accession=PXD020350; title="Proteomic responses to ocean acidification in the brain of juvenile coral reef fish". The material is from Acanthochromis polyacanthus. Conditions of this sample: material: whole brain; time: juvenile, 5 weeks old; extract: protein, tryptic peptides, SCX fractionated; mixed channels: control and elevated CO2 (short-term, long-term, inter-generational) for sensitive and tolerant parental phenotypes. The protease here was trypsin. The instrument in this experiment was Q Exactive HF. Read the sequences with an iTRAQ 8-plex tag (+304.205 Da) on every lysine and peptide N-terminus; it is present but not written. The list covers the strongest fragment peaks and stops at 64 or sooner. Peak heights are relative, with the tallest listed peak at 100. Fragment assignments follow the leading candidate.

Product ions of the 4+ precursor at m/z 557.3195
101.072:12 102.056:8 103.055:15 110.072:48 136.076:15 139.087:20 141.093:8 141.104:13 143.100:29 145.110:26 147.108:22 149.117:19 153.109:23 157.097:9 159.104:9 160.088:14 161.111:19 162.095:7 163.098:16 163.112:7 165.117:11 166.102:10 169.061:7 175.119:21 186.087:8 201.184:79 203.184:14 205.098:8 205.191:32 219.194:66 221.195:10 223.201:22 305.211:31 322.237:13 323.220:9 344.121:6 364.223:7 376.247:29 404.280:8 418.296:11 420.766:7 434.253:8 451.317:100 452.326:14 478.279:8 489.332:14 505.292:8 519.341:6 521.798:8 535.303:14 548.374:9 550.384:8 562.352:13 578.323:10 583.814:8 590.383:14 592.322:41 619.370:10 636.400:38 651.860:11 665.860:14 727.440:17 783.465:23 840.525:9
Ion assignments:
451.317 y1
110.072 Imm-H
592.322 b8++
636.400 y3
305.211 whole tag
376.247 b1
783.465 y4
727.440 b4
535.303 b7++
665.860 b9++
489.332 b2
590.383 b3
562.352 y2-NH3
101.072 Imm-Q
619.370 y3-NH3
840.525 b5
478.279 b6++
583.814 b8-NH3++
364.223 b4++
420.766 b5++
344.121 internal-N[Deamidated]NN
Potential peptides:
  AITHLN[Deamidated]NNFLFGQK, probability 0.85
  AITHLNN[Deamidated]NFLFGQK, probability 0.10
Formula: C88[13C]14H160N26[15N]2O27
Calculated mass: 2225.2418 Da
Error: +3.2 ppm
Bonds covered: 12 of 13
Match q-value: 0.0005
Measured neutral mass: 2225.249 Da